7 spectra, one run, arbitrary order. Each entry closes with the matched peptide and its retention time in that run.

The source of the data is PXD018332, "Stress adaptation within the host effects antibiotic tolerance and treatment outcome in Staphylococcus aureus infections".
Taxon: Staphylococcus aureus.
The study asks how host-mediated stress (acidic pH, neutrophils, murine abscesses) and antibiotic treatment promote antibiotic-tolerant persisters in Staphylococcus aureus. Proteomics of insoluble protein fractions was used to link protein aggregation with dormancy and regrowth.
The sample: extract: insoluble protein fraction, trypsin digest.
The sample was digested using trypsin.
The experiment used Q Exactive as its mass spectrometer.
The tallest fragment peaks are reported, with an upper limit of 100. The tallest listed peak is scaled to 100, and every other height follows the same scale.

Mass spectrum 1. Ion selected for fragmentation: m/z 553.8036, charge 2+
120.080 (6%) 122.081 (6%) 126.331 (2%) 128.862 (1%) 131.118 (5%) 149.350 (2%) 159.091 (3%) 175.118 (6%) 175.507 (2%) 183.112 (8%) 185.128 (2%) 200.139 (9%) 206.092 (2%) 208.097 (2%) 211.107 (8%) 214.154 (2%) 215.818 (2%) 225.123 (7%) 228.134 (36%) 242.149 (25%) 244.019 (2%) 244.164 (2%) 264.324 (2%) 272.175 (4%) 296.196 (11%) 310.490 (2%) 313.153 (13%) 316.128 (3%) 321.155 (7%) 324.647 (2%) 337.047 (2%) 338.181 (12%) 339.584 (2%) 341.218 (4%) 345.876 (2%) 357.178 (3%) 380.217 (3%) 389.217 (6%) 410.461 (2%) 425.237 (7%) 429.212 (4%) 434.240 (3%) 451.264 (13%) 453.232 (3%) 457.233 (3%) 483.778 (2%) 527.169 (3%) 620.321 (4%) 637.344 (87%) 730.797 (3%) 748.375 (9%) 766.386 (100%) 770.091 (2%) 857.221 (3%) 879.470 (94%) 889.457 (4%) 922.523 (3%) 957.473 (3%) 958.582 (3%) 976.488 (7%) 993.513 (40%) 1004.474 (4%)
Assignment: LNIEWIYR 99%
Annotated peaks: 159.09 W immonium | 175.12 y1 | 200.14 a2 | 211.11 b2-NH3 | 228.13 b2 | 316.13 int. EW | 321.16 y2-NH3 | 338.18 y2 | 341.22 b3 | 357.18 int. NIE | 429.21 int. IEW | 434.24 y3-NH3 | 451.26 y3 | 453.23 b4-NH3 | 620.32 y4-NH3 | 637.34 y4 | 748.38 y5-H2O | 766.39 y5 | 879.47 y6 | 976.49 y7-NH3 | 993.51 y7
tR = 62.9 min

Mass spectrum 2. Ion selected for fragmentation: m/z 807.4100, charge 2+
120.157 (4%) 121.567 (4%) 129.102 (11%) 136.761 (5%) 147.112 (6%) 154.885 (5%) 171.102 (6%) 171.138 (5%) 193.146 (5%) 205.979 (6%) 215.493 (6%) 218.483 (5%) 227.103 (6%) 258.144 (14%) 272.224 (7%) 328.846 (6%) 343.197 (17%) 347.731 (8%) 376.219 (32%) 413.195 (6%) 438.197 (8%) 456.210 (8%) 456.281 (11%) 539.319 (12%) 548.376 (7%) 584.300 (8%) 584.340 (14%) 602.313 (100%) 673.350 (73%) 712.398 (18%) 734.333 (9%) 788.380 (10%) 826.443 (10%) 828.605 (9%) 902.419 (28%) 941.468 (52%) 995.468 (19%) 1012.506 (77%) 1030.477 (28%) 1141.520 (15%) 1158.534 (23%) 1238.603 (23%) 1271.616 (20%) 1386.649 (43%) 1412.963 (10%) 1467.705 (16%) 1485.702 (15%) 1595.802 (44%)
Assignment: KVDLQQNDAPETQK 99%
Annotated peaks: 129.10 y1-H2O | 147.11 y1 | 227.10 int. PE | 258.14 y2-NH3 | 343.20 b3 | 376.22 y3 | 456.21 int. PETQ | 456.28 b4 | 584.30 y5-H2O | 584.34 b5 | 602.31 y5 | 673.35 y6 | 712.40 b6 | 788.38 y7 | 826.44 b7 | 902.42 y8 | 941.47 b8 | 1012.51 b9 | 1030.48 y9 | 1141.52 y10-NH3 | 1158.53 y10 | 1238.60 b11 | 1271.62 y11 | 1386.65 y12 | 1467.71 b13
tR = 18.9 min

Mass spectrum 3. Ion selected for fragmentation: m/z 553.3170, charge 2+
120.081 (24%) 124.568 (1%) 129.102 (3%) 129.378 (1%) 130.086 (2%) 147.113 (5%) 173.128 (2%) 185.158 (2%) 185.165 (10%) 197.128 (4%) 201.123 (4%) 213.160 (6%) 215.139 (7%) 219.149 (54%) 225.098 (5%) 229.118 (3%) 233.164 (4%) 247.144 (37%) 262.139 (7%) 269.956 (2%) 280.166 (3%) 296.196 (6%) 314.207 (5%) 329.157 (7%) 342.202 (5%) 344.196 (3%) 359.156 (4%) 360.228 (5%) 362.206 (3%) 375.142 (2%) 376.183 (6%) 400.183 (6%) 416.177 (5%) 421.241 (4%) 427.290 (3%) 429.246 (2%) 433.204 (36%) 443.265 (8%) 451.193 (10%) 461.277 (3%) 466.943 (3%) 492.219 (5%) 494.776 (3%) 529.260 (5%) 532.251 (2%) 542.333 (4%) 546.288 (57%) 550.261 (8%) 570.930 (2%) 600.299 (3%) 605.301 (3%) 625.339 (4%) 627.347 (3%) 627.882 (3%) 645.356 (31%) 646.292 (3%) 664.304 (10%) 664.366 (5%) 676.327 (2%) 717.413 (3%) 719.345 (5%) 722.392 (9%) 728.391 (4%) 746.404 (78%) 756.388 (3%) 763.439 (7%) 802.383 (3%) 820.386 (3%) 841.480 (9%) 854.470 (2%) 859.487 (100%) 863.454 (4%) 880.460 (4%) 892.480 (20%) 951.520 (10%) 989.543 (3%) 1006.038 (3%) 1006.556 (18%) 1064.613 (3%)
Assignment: VFLTVLGNDK 99%
Annotated peaks: 120.08 F immonium | 129.10 y1-H2O | 130.09 y1-NH3 | 147.11 y1 | 173.13 int. TV-CO | 185.17 int. VL-CO | 197.13 int. LT-H2O | 201.12 int. TV | 213.16 int. VL | 215.14 int. LT | 219.15 a2 | 247.14 b2 | 262.14 y2 | 296.20 int. LTV-H2O | 314.21 int. LTV | 344.20 int. FLT-H2O | 359.16 y3-NH3 | 360.23 b3 | 362.21 int. FLT | 376.18 y3 | 400.18 int. LGND | 416.18 y4-NH3 | 421.24 y8-H2O++ | 427.29 int. LTVL | 433.20 y4 | 443.27 b4-H2O | 461.28 b4 | 494.78 y9-H2O++ | 529.26 y5-NH3 | 542.33 b5-H2O | 546.29 y5 | 627.35 y6-H2O | 645.36 y6 | 728.39 y7-H2O | 746.40 y7 | 841.48 y8-H2O | 859.49 y8 | 1006.56 y9
tR = 55.1 min

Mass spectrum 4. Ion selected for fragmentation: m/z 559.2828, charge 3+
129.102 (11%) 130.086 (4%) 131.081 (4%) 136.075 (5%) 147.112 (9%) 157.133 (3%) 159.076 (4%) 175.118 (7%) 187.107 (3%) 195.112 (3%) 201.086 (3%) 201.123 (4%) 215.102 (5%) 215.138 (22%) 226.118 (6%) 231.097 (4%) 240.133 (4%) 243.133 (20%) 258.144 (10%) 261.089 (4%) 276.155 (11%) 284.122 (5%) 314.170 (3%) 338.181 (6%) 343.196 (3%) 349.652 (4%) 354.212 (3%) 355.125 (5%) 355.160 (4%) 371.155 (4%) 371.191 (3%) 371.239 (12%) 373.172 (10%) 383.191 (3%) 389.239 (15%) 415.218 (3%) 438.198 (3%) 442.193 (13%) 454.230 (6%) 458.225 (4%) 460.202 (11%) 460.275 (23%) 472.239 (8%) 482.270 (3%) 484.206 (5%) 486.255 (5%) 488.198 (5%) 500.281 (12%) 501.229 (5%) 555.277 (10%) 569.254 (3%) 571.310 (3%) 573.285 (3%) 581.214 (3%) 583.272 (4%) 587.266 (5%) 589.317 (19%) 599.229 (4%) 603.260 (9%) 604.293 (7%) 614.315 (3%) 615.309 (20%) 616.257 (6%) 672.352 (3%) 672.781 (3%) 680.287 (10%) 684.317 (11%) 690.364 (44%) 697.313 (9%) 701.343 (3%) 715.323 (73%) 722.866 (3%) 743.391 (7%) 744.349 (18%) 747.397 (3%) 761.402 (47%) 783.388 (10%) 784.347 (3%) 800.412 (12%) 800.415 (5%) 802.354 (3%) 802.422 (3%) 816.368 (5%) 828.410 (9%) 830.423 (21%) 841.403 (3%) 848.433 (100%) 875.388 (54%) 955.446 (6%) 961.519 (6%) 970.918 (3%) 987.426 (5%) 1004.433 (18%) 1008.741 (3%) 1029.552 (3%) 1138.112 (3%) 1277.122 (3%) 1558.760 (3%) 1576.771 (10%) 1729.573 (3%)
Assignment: VDKEDQISATEAIEK 99%
Annotated peaks: 129.10 y1-H2O | 130.09 y1-NH3 | 131.08 int. SA-CO | 147.11 y1 | 159.08 int. SA | 187.11 a2 | 201.09 int. EA | 201.12 int. IS | 215.10 b2 | 231.10 int. TE | 258.14 y2-H2O | 276.16 y2 | 314.17 int. EAI | 343.20 b3 | 349.65 b6-NH3++ | 355.16 int. DKE-H2O | 373.17 int. DKE | 389.24 y3 | 415.22 int. TEAI | 454.23 b4-H2O | 458.23 b8++ | 460.28 y4 | 472.24 b4 | 488.20 int. DKED | 501.23 int. KEDQ | 569.25 b5-H2O | 571.31 y5-H2O | 587.27 b5 | 589.32 y5 | 672.35 y6-H2O | 690.36 y6 | 697.31 b6-H2O | 715.32 b6 | 722.87 y13-NH3++ | 743.39 y7-H2O | 761.40 y7 | 800.41 a7 | 828.41 b7 | 830.42 y8-H2O | 848.43 y8 | 961.52 y9 | 1558.76 y14-H2O | 1576.77 y14
Apparently also in the isolation window: IEMEDEPVR (2+), giving 175.12 y1 | 243.13 b2 | 371.24 y3 | 500.28 y4 | 615.31 y5 | 744.35 y6 | 875.39 y7 | 1004.43 y8
tR = 29.6 min

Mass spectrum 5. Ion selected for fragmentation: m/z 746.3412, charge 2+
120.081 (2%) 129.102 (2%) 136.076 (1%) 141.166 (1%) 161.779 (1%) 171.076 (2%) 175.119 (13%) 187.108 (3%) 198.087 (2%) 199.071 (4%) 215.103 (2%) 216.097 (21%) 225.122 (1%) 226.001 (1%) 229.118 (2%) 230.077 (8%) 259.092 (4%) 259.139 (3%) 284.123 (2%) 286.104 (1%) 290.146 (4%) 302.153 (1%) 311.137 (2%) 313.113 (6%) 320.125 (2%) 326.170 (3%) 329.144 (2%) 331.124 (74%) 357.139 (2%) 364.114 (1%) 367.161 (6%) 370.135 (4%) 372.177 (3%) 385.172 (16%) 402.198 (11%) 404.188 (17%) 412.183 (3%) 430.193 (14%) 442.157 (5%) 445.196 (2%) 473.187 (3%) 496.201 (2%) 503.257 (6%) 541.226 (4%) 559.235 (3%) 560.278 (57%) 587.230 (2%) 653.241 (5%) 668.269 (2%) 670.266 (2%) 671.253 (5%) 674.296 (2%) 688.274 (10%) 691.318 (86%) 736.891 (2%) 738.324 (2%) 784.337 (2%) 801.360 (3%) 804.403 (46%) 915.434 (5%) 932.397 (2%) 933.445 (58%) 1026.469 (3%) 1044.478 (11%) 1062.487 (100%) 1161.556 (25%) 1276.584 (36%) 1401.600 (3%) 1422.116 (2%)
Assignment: TNDVEEIMGVNDR 99%
Annotated peaks: 175.12 y1 | 187.11 int. DV-CO | 198.09 b2-H2O | 199.07 b2-NH3 | 215.10 int. DV | 216.10 b2 | 229.12 int. VE | 230.08 int. ND | 259.09 int. EE | 290.15 y2 | 302.15 int. IMG | 313.11 b3-H2O | 329.14 int. NDV | 331.12 b3 | 372.18 int. EEI | 402.20 a4 | 404.19 y3 | 412.18 b4-H2O | 430.19 b4 | 473.19 int. DVEE | 503.26 y4 | 541.23 b5-H2O | 559.24 b5 | 560.28 y5 | 670.27 b6-H2O | 671.25 b6-NH3 | 674.30 y6-NH3 | 688.27 b6 | 691.32 y6 | 784.34 b7-NH3 | 801.36 b7 | 804.40 y7 | 915.43 y8-H2O | 932.40 b8 | 933.45 y8 | 1044.48 y9-H2O | 1062.49 y9 | 1161.56 y10 | 1276.58 y11
tR = 46.3 min

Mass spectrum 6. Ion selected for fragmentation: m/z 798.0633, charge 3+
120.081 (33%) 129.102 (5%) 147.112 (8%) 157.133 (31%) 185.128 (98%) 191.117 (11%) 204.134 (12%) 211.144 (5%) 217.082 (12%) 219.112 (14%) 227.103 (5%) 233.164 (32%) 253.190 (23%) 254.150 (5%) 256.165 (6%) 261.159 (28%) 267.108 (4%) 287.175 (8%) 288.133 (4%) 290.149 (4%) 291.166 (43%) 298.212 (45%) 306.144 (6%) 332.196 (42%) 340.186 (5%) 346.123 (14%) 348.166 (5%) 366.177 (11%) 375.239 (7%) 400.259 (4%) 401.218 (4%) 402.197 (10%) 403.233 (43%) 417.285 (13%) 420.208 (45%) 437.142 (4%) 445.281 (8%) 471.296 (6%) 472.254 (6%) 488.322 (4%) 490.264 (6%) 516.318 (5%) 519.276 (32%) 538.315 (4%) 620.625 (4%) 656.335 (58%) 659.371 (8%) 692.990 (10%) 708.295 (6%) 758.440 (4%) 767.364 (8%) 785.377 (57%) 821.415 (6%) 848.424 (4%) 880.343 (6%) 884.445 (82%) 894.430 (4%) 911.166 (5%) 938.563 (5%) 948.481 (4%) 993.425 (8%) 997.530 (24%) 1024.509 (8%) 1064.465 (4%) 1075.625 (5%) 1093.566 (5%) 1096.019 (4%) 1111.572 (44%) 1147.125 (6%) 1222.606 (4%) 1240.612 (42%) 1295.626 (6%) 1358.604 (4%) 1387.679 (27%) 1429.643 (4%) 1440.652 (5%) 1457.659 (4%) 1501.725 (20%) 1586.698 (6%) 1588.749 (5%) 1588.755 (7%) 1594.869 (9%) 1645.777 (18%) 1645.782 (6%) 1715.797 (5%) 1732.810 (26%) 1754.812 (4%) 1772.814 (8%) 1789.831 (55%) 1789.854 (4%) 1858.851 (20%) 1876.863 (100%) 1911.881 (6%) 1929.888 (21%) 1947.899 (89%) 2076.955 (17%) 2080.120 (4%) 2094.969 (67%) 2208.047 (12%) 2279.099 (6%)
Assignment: IAIFASGSGSNFENIVEHVESGK 99%
Annotated peaks: 120.08 F immonium | 129.10 y1-H2O | 147.11 y1 | 157.13 a2 | 185.13 b2 | 191.12 int. FA-CO | 204.13 y2 | 217.08 int. ES | 219.11 int. FA | 233.16 int. IF-CO | 261.16 int. IF | 267.11 int. EH | 288.13 int. FAS-H2O | 291.17 y3 | 298.21 b3 | 306.14 int. FAS | 332.20 int. AIF | 348.17 int. VEH-H2O | 366.18 int. VEH | 402.20 y4-H2O | 403.23 int. AIFA | 417.29 a4 | 420.21 y4 | 445.28 b4 | 488.32 a5 | 490.26 y9-H2O++ | 516.32 b5 | 519.28 y5 | 656.34 y6 | 767.36 y7-H2O | 785.38 y7 | 884.45 y8 | 997.53 y9 | 1093.57 y10-H2O | 1096.02 y21-NH3++ | 1111.57 y10 | 1222.61 y11-H2O | 1240.61 y11 | 1387.68 y12 | 1501.73 y13 | 1588.76 y14 | 1645.78 y15 | 1715.80 y16-NH3 | 1732.81 y16 | 1772.81 y17-NH3 | 1789.83 y17 | 1858.85 y18-H2O | 1876.86 y18 | 1929.89 y19-H2O | 1947.90 y19 | 2076.96 y20-H2O | 2094.97 y20 | 2208.05 y21 | 2279.10 y22
tR = 71.8 min

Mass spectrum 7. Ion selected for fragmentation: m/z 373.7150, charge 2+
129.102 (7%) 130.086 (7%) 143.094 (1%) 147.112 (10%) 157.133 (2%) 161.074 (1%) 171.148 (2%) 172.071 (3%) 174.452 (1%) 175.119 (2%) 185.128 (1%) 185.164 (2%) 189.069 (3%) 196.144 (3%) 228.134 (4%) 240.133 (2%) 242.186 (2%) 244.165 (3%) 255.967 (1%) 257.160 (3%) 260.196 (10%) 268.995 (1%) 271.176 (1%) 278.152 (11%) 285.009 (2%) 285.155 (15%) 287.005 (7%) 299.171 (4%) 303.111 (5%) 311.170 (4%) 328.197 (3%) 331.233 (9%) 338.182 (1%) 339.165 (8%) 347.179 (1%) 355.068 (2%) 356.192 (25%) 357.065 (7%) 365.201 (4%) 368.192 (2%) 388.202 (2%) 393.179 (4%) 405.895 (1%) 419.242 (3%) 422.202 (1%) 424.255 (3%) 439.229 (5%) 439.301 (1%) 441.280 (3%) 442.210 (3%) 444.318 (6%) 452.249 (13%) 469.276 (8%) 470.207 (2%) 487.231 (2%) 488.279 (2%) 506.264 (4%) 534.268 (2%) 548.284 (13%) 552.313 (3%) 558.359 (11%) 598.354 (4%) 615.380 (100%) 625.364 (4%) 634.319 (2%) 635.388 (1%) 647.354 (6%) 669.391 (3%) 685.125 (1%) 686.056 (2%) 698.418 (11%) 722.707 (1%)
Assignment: MGNLAIK 99%
Annotated peaks: 129.10 y1-H2O | 130.09 y1-NH3 | 147.11 y1 | 157.13 int. LA-CO | 161.07 a2 | 172.07 int. GN | 185.13 int. LA | 189.07 b2 | 228.13 int. NL | 242.19 y2-H2O | 260.20 y2 | 285.16 int. GNL | 299.17 int. NLA | 303.11 b3 | 331.23 y3 | 356.19 int. GNLA | 365.20 parent-NH3++ | 444.32 y4 | 470.21 b5-NH3 | 487.23 b5 | 558.36 y5 | 598.35 y6-NH3 | 615.38 y6
tR = 29.6 min